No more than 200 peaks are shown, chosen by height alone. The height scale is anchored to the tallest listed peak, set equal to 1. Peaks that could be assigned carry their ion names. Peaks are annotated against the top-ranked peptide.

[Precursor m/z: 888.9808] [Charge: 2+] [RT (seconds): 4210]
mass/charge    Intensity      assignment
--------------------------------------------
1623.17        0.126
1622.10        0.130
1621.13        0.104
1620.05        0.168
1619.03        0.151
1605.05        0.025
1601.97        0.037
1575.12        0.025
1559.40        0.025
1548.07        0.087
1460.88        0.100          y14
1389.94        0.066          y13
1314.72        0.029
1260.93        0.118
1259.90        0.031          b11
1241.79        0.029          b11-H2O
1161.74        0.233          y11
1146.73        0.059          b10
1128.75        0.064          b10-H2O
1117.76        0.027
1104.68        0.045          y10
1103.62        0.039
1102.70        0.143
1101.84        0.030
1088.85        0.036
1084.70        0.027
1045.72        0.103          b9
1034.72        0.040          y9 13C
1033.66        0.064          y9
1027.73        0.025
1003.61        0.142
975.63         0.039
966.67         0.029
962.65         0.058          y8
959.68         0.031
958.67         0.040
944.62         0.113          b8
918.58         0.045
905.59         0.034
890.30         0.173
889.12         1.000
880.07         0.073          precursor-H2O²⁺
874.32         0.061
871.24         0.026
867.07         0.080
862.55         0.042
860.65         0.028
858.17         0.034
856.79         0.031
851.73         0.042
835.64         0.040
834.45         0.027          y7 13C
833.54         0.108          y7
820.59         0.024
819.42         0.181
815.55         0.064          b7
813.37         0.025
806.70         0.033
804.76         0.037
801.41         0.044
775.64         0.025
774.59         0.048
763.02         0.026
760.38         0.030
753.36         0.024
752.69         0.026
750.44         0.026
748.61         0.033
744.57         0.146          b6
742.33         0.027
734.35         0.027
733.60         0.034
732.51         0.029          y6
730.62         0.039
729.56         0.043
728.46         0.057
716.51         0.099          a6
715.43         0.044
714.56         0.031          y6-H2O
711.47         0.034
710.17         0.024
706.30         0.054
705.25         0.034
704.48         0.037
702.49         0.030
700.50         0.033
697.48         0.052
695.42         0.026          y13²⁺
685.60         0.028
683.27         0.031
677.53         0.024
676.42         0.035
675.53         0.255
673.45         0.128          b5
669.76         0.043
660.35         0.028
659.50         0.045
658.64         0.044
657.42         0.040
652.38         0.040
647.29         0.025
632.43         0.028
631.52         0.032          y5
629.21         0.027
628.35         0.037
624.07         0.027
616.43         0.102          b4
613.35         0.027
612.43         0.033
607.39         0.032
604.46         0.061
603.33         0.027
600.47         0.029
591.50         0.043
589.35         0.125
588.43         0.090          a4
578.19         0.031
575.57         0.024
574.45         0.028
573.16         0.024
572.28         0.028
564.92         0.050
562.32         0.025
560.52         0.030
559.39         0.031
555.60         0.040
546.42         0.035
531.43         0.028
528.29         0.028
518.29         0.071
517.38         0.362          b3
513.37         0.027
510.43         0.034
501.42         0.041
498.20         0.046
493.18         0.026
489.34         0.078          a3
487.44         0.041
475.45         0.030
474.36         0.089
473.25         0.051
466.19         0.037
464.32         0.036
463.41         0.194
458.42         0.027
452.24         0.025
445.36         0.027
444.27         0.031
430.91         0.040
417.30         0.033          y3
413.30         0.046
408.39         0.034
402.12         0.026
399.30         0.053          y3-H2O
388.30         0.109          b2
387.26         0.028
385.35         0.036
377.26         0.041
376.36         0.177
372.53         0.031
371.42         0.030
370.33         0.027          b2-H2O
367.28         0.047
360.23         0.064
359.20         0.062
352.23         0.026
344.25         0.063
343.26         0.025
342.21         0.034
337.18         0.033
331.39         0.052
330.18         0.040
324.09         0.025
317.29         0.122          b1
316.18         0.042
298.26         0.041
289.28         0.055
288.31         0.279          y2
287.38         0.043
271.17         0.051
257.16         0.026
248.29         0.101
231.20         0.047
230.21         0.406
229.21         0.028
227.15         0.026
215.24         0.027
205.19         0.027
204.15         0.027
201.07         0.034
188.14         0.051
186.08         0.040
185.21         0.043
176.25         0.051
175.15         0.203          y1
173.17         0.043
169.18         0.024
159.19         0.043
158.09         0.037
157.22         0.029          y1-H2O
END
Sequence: (+229.16)-SAEVGAAETTLTELR (prob. 99%)
Modified residues: a TMT 6/10/11-plex tag on the N-terminus
Chemical formula: C72[13C]4H130N19[15N]O28
Error: +0.1 ppm
Cleavages seen: 14 of 14
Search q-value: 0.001
Protein: Keratin, type I cytoskeletal 18 (KRT18, P05783)
Protein positions: 286-300
Protein's organism: Homo sapiens
Specificity: one end was not made by the enzyme
Stretches of unproven order: none

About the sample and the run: The sample originates from Homo sapiens. Peptides were generated by digestion with trypsin. Recorded with HCD fragmentation (instrument: Orbitrap Fusion). Fragment tolerance: 0.5 m/z.